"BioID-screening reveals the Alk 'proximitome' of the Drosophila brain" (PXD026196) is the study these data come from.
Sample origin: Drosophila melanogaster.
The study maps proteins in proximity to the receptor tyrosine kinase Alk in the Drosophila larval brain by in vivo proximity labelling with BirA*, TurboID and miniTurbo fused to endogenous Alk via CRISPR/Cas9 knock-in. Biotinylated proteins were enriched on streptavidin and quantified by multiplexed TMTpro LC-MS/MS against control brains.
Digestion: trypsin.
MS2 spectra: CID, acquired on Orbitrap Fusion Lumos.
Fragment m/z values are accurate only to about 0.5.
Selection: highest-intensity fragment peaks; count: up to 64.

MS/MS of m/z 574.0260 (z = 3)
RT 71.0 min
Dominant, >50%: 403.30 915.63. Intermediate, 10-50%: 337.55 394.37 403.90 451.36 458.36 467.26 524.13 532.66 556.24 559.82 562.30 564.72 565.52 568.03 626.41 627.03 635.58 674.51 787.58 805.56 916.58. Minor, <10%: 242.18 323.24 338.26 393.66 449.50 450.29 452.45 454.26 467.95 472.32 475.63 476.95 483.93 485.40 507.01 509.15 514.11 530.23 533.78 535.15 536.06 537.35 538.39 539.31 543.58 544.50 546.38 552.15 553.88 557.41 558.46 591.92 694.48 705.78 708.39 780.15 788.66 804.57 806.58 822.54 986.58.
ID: (+304.21)-LANALQPGSIK(+304.21), 99%
PTMs: a TMTpro tag on the N-terminus and a TMTpro tag on K11 | Calculated mass: 1719.0540 Da | Explained intensity: 56% | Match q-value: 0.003 | Protein match: Transgelin (Chd64, Q9VZI1) | Position in protein: 65-75 | Precursor neutral mass: 1719.056 Da | Residues the ladder does not order: L1-N3, G8-I10
What each peak is: 394.37 b5++, 403.30 y5++, 451.36 y1, 452.45 y1 isotope, 458.36 b6++ or y6-H2O++, 467.26 y6++, 507.01 b7++, 524.13 y7++, 559.82 y8++, 626.41 b10-H2O++, 635.58 b10++, 674.51 b4, 787.58 b5, 788.66 b5 isotope, 805.56 y5, 806.58 y5 isotope, 915.63 b6, 916.58 b6 isotope